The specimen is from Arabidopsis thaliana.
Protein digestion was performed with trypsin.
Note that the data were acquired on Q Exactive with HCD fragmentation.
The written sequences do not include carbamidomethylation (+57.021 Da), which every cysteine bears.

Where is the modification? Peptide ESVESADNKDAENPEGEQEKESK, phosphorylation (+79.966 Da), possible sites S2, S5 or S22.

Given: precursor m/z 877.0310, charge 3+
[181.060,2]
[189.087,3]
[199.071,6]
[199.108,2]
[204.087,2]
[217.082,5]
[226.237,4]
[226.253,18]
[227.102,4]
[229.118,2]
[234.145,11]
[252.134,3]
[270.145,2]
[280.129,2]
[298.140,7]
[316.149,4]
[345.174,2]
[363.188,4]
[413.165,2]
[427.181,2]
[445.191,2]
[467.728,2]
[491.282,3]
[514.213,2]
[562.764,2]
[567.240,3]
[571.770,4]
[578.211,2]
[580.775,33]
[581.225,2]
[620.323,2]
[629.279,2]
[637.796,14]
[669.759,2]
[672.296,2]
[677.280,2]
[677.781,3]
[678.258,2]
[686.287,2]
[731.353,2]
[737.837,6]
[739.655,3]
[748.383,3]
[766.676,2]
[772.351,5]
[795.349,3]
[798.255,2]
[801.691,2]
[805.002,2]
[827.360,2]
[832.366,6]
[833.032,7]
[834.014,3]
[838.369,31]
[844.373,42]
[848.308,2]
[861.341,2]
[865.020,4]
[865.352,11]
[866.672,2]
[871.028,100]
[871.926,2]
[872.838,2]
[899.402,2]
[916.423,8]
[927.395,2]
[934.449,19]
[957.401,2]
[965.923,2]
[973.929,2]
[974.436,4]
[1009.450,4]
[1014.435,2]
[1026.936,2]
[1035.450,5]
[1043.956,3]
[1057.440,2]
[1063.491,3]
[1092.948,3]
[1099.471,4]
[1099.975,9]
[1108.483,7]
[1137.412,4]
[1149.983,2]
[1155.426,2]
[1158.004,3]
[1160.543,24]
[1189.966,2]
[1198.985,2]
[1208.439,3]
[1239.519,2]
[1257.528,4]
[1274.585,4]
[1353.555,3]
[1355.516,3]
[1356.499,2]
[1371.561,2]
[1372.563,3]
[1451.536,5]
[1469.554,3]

Fits S5, not S2: b2 at 217.082, b3 at 316.149 and y19 2+ at 1092.948. Evidence: y10 2+ at 580.775, y8 at 934.449 and y10 at 1160.543. Fits S5. Does not fit S22. The modification resides on S5; written in full, ESVES(+79.97)ADNKDAENPEGEQEKESK.

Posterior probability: 99%
Assigned peaks:
234.145 → y2
363.188 → y3
491.282 → y4
620.323 → y5
748.383 → y6
934.449 → y8
467.728 → y8 2+
1063.491 → y9
1160.543 → y10
580.775 → y10 2+
1274.585 → y11
637.796 → y11 2+
737.837 → y13 2+
795.349 → y14 2+
916.423 → y16 2+
973.929 → y17 2+
1009.450 → y18 2+
1092.948 → y19 2+
805.002 → y21 3+
834.014 → y22 3+
217.082 → b2
316.149 → b3
445.191 → b4
798.255 → b7
1155.426 → b10
578.211 → b10 2+
678.258 → b12 2+
1469.554 → b13
345.174 → y3-H2O
731.353 → y6-NH3
571.770 → y10-H2O 2+
629.279 → y11-NH3 2+
1043.956 → y19-H3PO4 2+
1108.483 → y20-H3PO4 2+
199.071 → b2-H2O
298.140 → b3-H2O
427.181 → b4-H2O
514.213 → b5-H3PO4
1057.440 → b10-H3PO4
1137.412 → b10-H2O
1208.439 → b11-H2O
1257.528 → b12-H3PO4
1371.561 → b13-H3PO4
1451.536 → b13-H2O
686.287 → b13-H3PO4 2+
1189.966 → b21-NH3 2+
189.087 → a2
844.373 → parent-H3PO4 3+
871.028 → parent-H2O 3+
199.108 → internal-PE-CO
227.102 → internal-PE
229.118 → internal-VE
413.165 → internal-PEGE
974.436 → y17 2+ 13C
1372.563 → b13-H3PO4 13C